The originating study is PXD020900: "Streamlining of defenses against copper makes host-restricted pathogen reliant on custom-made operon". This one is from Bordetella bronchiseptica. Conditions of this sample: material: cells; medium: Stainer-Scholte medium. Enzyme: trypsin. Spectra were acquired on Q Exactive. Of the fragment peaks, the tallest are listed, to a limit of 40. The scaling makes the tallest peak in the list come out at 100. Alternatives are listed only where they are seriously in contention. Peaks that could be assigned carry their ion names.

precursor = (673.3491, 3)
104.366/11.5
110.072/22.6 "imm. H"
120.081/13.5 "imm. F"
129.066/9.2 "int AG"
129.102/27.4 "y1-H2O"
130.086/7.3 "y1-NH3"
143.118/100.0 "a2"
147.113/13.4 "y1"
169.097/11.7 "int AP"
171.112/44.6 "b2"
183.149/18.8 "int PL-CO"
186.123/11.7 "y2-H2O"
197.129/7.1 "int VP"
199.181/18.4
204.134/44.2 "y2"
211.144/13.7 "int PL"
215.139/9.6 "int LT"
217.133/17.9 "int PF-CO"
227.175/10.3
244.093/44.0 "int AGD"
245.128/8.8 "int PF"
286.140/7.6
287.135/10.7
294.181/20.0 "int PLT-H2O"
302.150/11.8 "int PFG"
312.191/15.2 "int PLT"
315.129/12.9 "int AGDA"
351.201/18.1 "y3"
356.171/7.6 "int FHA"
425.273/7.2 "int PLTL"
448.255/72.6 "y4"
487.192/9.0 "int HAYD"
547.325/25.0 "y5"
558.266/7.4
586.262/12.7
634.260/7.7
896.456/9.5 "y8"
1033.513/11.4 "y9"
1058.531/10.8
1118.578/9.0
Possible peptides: {"VAGDAPLTLFHAYDVPFGK": 0.90}
Chemical formula: C96H140N22O26
Cleavages seen: 8 of 18
Species: Bordetella bronchiseptica
Observed mass: 2017.025 Da
Order not shown by the fragments: V1-A2, G3-F10, A12-D14